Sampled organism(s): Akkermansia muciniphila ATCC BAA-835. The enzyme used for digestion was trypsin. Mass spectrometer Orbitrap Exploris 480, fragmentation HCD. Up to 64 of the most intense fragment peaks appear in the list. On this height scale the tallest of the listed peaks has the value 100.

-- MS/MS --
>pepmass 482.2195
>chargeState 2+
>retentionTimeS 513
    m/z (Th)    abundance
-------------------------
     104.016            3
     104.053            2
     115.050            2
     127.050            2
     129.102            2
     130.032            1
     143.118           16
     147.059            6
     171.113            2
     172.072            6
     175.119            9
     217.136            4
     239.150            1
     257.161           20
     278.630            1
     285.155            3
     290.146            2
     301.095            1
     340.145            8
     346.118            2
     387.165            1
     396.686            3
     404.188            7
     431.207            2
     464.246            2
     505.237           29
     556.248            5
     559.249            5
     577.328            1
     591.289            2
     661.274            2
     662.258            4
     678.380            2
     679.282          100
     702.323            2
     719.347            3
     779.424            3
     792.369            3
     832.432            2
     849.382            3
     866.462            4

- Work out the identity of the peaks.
  y1 +R = 175.12, y2 +D = 290.15, y3 +N = 404.19, y4 +T = 505.24, y5 +C(+71.04) = 679.28, y5^2 = 340.15, y6 +I = 792.37, y6^2 = 396.69, y7 +G = 849.38, b2 +GG = 115.05, b3 +G = 172.07, b4 +I = 285.16, y3-NH3 = 387.17, y5-H2O = 661.27, y5-NH3 = 662.26, a4 = 257.16, GI-CO internal = 143.12, GI internal = 171.11

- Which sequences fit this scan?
  GGGIC(+71.04)TNDR
Estimated confidence: 0.90

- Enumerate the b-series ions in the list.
  b2, b3 and b4.